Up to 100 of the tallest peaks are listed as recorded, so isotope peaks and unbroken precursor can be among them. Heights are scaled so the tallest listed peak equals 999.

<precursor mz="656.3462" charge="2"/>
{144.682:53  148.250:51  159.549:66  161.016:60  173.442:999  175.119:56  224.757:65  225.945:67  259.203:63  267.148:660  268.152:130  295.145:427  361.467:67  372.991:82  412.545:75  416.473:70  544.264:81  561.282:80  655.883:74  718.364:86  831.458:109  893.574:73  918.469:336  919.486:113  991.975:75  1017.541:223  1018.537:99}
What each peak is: {"267.148": "a2", "268.152": "a2 iso1", "295.145": "b2", "718.364": "y6", "831.458": "y7", "918.469": "y8", "1017.541": "y9", "1018.537": "y9 iso1"}
Possible identities:
1. FFVSLEDDVIK, probability 90%
Calculated monoisotopic mass: 1310.6758 Da
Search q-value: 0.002
Observed mass: 1310.678 Da
Residues the ladder does not order: E6-K11

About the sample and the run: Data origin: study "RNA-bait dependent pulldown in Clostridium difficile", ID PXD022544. Species sampled: Clostridioides difficile 630. Recorded for this sample: strain: 630; material: cell lysate; extract: RNA-bait pull-down eluate (streptavidin beads). The proteins had been digested by trypsin. Fragmentation by HCD; spectra measured on Orbitrap Fusion.